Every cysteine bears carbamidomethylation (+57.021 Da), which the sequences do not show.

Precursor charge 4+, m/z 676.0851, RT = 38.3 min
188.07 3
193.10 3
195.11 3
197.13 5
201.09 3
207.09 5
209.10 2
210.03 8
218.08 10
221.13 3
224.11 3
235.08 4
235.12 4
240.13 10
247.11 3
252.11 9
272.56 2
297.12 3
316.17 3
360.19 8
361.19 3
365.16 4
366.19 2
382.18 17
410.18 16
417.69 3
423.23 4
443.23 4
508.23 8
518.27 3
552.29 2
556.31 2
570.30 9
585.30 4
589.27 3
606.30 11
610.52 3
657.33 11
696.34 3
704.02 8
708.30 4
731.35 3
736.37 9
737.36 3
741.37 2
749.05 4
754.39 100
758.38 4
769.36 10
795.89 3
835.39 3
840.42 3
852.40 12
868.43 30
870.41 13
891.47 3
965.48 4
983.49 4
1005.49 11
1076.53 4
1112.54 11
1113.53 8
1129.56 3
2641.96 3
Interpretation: TGNHPVYTLEKAEGQAHNPSFTFR [high, 99%]
Error: +2.5 ppm
Measured neutral mass: 2700.311 Da
Residues whose order the peaks leave open: T1-H4, P5-V6, A12-Q15, T22-R24
Peaks accounted for:
423.23,y3
570.30,y4
657.33,y5
754.39,y6
868.43,y7
1005.49,y8
1076.53,y9
731.35,y13^2
410.18,b4
606.30,b6
769.36,b7
870.41,b8
983.49,b9
1112.54,b10
552.29,y4-18
736.37,y6-18
737.36,y6-17
589.27,b6-17
852.40,b8-18
965.48,b9-18
382.18,a4
741.37,a7
197.13,internal PV
201.09,internal AE
209.10,internal AH
224.11,internal NH-28
235.12,internal HP
252.11,internal NH
360.19,internal PVY

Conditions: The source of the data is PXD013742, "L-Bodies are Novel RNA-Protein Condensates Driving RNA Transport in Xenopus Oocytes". Organism of origin: Xenopus laevis. The study isolates L-bodies, RNA-protein condensates involved in RNA localization in Xenopus oocytes, and characterizes their proteome. Cross-linked stage II oocyte lysate was separated by size-exclusion chromatography, and void-volume fraction pools were immunoprecipitated with antibodies against an hnRNP protein or Staufen, or with control IgG, for LC-MS/MS. Sample conditions: material: oocyte lysate, cross-linked, size-exclusion void-volume fractions; time: stage II oocyte. The proteins had been digested by trypsin. Instrument for these spectra: Q Exactive.